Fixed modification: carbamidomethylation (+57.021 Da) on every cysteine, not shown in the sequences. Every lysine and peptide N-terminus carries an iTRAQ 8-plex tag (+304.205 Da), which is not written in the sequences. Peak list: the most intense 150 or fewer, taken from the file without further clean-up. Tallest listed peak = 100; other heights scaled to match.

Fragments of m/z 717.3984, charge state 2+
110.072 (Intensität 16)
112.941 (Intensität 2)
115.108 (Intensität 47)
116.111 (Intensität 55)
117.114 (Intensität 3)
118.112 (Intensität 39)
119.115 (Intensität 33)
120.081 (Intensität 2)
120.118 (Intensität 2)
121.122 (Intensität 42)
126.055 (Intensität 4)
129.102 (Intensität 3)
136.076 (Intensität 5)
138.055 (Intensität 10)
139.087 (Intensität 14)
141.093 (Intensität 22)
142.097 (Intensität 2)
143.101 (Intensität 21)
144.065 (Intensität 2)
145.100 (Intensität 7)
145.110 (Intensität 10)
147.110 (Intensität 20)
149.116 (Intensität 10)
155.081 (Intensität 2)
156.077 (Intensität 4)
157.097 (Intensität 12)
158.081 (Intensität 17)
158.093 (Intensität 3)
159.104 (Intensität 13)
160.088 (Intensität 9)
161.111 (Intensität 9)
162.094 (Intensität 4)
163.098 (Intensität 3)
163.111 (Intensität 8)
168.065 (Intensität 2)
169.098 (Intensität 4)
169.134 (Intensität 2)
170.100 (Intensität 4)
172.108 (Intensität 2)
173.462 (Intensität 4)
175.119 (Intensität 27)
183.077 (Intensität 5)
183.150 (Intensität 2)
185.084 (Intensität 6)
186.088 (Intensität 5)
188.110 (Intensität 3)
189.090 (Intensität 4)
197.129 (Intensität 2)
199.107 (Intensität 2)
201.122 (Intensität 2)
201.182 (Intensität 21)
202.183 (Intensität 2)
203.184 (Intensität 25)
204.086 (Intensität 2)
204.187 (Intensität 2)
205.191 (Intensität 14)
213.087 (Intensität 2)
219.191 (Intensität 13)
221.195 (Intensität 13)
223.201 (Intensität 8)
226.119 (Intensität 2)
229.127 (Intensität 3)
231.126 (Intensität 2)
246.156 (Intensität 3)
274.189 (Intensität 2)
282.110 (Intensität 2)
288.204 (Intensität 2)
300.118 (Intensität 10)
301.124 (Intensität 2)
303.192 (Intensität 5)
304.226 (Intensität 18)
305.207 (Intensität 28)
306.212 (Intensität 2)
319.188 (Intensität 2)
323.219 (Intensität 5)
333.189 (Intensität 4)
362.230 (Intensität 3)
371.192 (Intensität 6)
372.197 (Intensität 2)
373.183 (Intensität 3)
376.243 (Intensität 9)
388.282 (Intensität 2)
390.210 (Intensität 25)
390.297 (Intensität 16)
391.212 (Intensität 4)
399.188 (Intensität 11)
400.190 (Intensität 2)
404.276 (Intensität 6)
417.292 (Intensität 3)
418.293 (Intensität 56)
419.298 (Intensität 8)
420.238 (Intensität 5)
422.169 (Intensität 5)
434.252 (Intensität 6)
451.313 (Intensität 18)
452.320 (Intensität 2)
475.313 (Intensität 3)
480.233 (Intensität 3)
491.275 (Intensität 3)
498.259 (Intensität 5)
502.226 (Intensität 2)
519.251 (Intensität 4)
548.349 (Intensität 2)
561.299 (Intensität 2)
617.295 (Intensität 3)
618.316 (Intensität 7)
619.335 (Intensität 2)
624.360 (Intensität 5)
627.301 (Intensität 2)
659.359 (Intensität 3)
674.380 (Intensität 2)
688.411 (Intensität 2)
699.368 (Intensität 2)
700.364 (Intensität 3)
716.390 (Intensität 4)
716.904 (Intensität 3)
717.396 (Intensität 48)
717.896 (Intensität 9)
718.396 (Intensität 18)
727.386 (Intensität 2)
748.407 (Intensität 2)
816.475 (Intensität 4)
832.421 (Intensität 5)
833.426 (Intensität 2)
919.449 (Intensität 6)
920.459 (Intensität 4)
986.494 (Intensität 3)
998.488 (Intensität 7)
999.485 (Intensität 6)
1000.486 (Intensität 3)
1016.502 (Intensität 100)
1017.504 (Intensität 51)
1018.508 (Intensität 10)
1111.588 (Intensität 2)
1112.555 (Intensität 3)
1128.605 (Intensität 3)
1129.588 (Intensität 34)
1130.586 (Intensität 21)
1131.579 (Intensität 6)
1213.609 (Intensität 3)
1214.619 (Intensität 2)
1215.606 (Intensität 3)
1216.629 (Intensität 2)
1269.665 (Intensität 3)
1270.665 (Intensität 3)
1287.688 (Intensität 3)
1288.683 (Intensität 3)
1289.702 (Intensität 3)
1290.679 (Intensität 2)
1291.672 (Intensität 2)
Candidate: LPSDVVEGSAR (prob. 99%)
Modifications: only the fixed ones
Calculated mass: 1432.7829 Da
Matched intensity: 50%
Bond coverage: 9 of 10
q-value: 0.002
Neutral mass: 1432.782 Da
Labelled peaks: {"1016.502": "y10", "418.293": "b1", "116.111": "reporter ion", "1017.504": "y10 M+1", "717.396": "prec^2", "115.108": "reporter ion", "121.122": "reporter ion", "118.112": "reporter ion", "119.115": "reporter ion", "175.119": "y1", "390.210": "y4", "390.297": "a1", "399.188": "int PSDV", "300.118": "int PSD", "1018.508": "y10 M+2", "717.896": "prec^2 M+1", "419.298": "b1 M+1", "618.316": "y6", "998.488": "y10-18", "999.485": "y10-18 M+1", "919.449": "y9", "832.421": "y8", "498.259": "int PSDVV", "519.251": "y5", "920.459": "y9 M+1", "333.189": "y3", "391.212": "y4 M+1", "816.475": "b5", "158.093": "y1-17", "373.183": "y4-17", "1000.486": "y10-18 M+2", "117.114": "reporter ion", "229.127": "y2-17", "246.156": "y2", "700.364": "y7-17", "627.301": "int PSDVVE", "282.110": "int PSD-18", "833.426": "y8 M+1", "400.190": "int PSDV M+1", "120.118": "reporter ion", "699.368": "y7-18", "372.197": "y4-18", "502.226": "y5-17", "301.124": "int PSD M+1"}

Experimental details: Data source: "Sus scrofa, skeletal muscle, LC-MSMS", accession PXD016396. Taxon: Sus scrofa domesticus. Protease: trypsin. Which instrument and fragmentation? Orbitrap Fusion and HCD.